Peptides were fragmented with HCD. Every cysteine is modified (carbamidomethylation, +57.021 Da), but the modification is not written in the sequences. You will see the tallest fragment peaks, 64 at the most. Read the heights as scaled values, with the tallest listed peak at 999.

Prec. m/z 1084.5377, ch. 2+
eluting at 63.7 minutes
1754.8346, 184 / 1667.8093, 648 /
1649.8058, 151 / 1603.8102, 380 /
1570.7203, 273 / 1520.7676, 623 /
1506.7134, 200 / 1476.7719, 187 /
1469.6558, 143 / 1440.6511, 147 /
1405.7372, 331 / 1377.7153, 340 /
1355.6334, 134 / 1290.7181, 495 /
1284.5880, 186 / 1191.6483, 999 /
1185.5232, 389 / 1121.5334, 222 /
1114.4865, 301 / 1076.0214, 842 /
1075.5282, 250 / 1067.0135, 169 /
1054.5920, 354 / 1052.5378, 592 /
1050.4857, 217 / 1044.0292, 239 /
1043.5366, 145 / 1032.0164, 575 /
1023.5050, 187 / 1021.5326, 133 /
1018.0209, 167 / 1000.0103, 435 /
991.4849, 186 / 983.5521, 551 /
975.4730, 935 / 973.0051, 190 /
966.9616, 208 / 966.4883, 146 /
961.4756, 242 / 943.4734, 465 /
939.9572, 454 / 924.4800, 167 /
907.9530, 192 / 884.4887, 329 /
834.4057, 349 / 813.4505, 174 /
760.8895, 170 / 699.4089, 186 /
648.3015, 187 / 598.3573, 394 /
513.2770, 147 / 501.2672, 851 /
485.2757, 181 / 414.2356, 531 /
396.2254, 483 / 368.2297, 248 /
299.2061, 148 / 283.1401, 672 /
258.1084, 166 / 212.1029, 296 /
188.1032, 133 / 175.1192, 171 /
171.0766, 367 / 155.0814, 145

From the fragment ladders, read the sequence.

With m/z 1084.5377 and charge 2+, the precursor has a neutral mass of 2167.061 Da.

y ladder, read from the C-terminal end, beginning with water plus a proton (19.018):
y? 501.2672: +482.2494 = an open gap
y? 648.3015: +147.0343 = M(+15.99)
y? 1114.4865: +466.1850 = an open gap
y? 1185.5232: +71.0367 = A
y? 1284.5880: +99.0648 = V
y? 1355.6334: +71.0454 = A
y? 1570.7203: +215.0869 = tentatively N + T, or Q + S, order unknown
y? 1754.8346: +184.1143 = tentatively A + L/I, order unknown
From the last y ion up to MH+: 413.23 = an open gap

b ladder (N-terminus first), start = proton (1.007):
b? 299.2061: +298.1988 = an open gap
b? 414.2356: +115.0295 = D
b? 485.2757: +71.0401 = A
b? 598.3573: +113.0816 = L/I
b? 699.4089: +101.0516 = T
b? 813.4505: +114.0416 = N
b? 884.4887: +71.0382 = A
b? 983.5521: +99.0634 = V
b? 1054.5920: +71.0399 = A
b? 1191.6483: +137.0563 = H
b? 1290.7181: +99.0698 = V
b? 1405.7372: +115.0191 = D
b? 1520.7676: +115.0304 = D
b? 1667.8093: +147.0417 = M(+15.99)
What is left from the last b ion to MH+ less water: 482.25 = an open gap

Partial sequence: [gap 298.1988]DALTNAVAHVDDM(+15.99)[gap 482.2494]. Leu and Ile weigh the same, so both are written L.

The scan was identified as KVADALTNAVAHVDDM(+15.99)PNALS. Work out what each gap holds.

The gap of 298.1988 is KVA, calculated 298.200.
The gap of 482.2494 is PNALS, calculated 482.249.
The peptide's calculated mass is 2167.058 Da.

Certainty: confident
Fragment annotation:
212.1029,int(PN)
258.1084,int(ADA)
283.1401,int(PNA)
299.2061,b(3)
396.2254,b(4)-H2O
414.2356,b(4)
485.2757,b(5)
501.2672,y(5)
598.3573,b(6)
648.3015,y(6)
699.4089,b(7)
760.8895,b(15)++
813.4505,b(8)
834.4057,b(16)++
884.4887,b(9)
939.9572,b(18)++
966.9616,b(19)-NH3++
975.4730,b(19)++
983.5521,b(10)
1023.5050,b(20)-NH3++
1032.0164,b(20)++
1050.4857,y(10)-CH4SO
1052.5378,p-CH4SO++
1054.5920,b(11)
1075.5282,p-H2O++
1076.0214,p-NH3++
1114.4865,y(10)
1185.5232,y(11)
1191.6483,b(12)
1284.5880,y(12)
1290.7181,b(13)
1355.6334,y(13)
1405.7372,b(14)
1469.6558,y(14)
1506.7134,y(15)-CH4SO
1520.7676,b(15)
1570.7203,y(15)
1603.8102,b(16)-CH4SO
1649.8058,b(16)-H2O
1667.8093,b(16)
1754.8346,y(17)